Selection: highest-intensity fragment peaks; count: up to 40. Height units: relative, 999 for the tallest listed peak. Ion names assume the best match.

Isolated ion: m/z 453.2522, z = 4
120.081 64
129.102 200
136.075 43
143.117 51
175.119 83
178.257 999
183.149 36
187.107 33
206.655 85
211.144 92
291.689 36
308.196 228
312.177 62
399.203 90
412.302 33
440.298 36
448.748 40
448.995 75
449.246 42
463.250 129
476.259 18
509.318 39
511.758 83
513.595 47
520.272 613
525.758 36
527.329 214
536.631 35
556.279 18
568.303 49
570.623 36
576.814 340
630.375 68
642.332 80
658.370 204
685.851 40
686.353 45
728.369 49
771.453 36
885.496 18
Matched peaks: y1 (175.12) | y2 (312.18) | y6²⁺ (399.20) | a4 (412.30) | b4 (440.30) | parent-H2O⁴⁺ (448.75) | parent-NH3⁴⁺ (449.00) | parent-NH3⁴⁺ 13C (449.25) | y7²⁺ (463.25) | b5-H2O (509.32) | y8-NH3²⁺ (511.76) | y8²⁺ (520.27) | b5 (527.33) | y9-NH3²⁺ (568.30) | y9²⁺ (576.81) | a6 (630.38) | y10²⁺ (642.33) | b6 (658.37) | y11²⁺ (685.85) | y11²⁺ 13C (686.35) | b7 (771.45) | b8 (885.50)
Putative peptide: LRGISMLNKAREEHR
Assignment confidence: 99%
Elemental formula: C75H132N28O22S; Calculated mass: 1808.9792 Da; Precursor mass error: +0.3 ppm; Bond coverage: 8 of 14; Protein: Inter-alpha-trypsin inhibitor heavy chain H3 (ITIH3, Q06033); Location: 367-381; Organism: Homo sapiens; Precursor neutral mass: 1808.980 Da; Order not shown by the fragments: L1-I4, A10-E13

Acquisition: The specimen is from Homo sapiens. Sample details: material: brain tumor tissue; clinical group: medulloblastoma; extract: HLA class II immunoprecipitation (Tü39 and L243). Protease: none. Acquisition: HCD on Orbitrap Fusion Lumos.